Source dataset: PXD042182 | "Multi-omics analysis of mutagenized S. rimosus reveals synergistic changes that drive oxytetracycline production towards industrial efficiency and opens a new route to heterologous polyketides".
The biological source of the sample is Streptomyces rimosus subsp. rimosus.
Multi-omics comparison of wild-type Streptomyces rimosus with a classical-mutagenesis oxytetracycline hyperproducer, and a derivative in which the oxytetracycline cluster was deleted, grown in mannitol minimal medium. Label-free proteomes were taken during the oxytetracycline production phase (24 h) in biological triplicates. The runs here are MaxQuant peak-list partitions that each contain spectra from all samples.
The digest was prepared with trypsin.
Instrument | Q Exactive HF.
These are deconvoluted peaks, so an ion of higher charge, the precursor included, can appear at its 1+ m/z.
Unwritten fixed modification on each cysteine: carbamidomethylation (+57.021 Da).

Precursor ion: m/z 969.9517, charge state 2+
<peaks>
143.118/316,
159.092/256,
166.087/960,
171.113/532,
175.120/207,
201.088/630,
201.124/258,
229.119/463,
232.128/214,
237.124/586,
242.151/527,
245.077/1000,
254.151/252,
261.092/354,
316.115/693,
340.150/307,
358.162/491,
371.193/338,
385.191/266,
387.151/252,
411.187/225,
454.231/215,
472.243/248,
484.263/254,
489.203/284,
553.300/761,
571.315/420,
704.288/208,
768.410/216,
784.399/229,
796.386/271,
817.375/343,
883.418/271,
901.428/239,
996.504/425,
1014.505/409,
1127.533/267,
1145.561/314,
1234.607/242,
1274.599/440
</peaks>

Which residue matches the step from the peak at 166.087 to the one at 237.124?
gap=71.037; residue=alanine (A); residue mass=71.037

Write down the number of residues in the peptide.
18 residues long.

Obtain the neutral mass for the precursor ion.
(m/z − 1.00728) × 2 = 1937.889 Da.

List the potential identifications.
1. GLAETVDQSLMELDEAAF	near certain

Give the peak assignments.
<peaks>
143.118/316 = a2,
159.092/256 = none,
166.087/960 = y1,
171.113/532 = b2,
175.120/207 = none,
201.088/630 = internal AE,
201.124/258 = internal TV,
229.119/463 = internal LD,
232.128/214 = none,
237.124/586 = y2,
242.151/527 = b3,
245.077/1000 = internal DE,
254.151/252 = none,
261.092/354 = internal ME,
316.115/693 = internal DEA,
340.150/307 = internal ELD-H2O,
358.162/491 = internal ELD,
371.193/338 = b4,
385.191/266 = none,
387.151/252 = internal DEAA,
411.187/225 = none,
454.231/215 = b5-H2O,
472.243/248 = b5,
484.263/254 = none,
489.203/284 = internal MELD,
553.300/761 = b6-H2O,
571.315/420 = b6,
704.288/208 = none,
768.410/216 = none,
784.399/229 = none,
796.386/271 = b8-H2O,
817.375/343 = none,
883.418/271 = b9-H2O,
901.428/239 = b9,
996.504/425 = b10-H2O,
1014.505/409 = b10,
1127.533/267 = none,
1145.561/314 = b11,
1234.607/242 = none,
1274.599/440 = b12
</peaks>

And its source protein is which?
Acyl-CoA dehydrogenase (mmgC10, A0ABY3Z2E0), residues 591 to 608.

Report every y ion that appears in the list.
y1 and y2.

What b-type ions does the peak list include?
b2, b3, b4, b5, b6, b9, b10, b11 and b12.